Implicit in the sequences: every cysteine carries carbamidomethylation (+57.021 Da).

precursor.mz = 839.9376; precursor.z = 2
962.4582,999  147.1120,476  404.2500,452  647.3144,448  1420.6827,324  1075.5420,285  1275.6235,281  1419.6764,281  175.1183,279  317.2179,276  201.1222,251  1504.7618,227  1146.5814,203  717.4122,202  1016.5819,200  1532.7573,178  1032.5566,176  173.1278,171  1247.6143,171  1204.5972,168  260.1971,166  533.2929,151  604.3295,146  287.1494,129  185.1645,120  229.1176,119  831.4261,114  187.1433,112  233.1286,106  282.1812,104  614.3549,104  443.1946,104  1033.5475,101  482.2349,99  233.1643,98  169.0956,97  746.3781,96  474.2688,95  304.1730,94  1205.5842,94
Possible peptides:
- FRDLN[+0.9840]VTDLAESGLK, high
Calculated monoisotopic mass: 1677.8574 Da
Share of listed intensity explained: 75%
Interpreted peaks: 147.11 (y1), 173.13 (internal-VT-CO), 201.12 (internal-VT), 229.12 (internal-DL), 260.20 (y2), 287.15 (b2-NH3), 304.17 (b2), 317.22 (y3), 404.25 (y4), 533.29 (y5), 604.33 (y6), 647.31 (b5), 717.41 (y7), 746.38 (b6), 831.43 (precursor-NH3(2+)), 962.46 (b8), 1032.56 (y10), 1075.54 (b9), 1146.58 (b10), 1275.62 (b11), 1419.68 (b13), 1420.68 (b13 M+1), 1504.76 (a14), 1532.76 (b14)

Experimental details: The digestion used trypsin. The peptides were measured on Orbitrap Fusion Lumos.